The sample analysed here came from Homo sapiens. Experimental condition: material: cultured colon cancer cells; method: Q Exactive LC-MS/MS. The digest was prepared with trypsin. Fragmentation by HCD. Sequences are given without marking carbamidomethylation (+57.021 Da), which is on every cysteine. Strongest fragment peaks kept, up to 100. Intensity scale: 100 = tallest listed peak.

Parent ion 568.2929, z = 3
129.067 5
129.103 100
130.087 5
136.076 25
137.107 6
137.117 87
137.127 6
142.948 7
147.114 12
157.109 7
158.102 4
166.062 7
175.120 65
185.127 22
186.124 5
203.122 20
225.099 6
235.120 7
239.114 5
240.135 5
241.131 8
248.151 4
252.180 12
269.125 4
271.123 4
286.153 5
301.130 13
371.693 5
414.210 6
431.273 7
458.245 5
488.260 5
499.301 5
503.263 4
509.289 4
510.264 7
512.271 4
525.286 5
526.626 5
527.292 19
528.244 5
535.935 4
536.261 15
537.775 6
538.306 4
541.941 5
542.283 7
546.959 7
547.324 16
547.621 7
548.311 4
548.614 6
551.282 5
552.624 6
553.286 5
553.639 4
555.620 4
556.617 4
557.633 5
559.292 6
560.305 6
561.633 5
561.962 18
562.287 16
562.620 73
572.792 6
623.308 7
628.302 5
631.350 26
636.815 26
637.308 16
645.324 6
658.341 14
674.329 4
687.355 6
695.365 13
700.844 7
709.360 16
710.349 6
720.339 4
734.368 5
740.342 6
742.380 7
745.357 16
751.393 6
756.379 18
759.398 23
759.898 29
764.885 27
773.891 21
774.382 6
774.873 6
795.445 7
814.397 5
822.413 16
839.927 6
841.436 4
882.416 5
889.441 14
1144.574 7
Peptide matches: {"REQLMREEAEQKR": "99%"}
Modifications: none
Precursor mass error: -0.7 ppm
Explained intensity: 36%
Cleavages seen: 11 of 12
From protein: Caprin-1 (CAPRIN1, Q14444)
Organism: Homo sapiens
Neutral mass: 1701.857 Da
Fragment assignments: parent-NH3 3+ (562.620), y1 (175.120), b12 2+ (764.885), b10 2+ (636.815), y5 (631.350), y12 2+ (773.891), b4 (527.292), b12-NH3 2+ (756.379), parent-H2O 3+ (562.287), y11 2+ (709.360), b5 (658.341), y7 (889.441), y6-H2O (742.380), b11 2+ (700.844), y1-H2O (157.109), b4-NH3 (510.264), y3 (431.273), b3 (414.210), y10 2+ (645.324), y4 (560.305), b10-NH3 2+ (628.302), b8-NH3 2+ (528.244), b2 (286.153), y6-H2O 2+ (371.693), a4 (499.301), b2-NH3 (269.125), b4-H2O (509.289)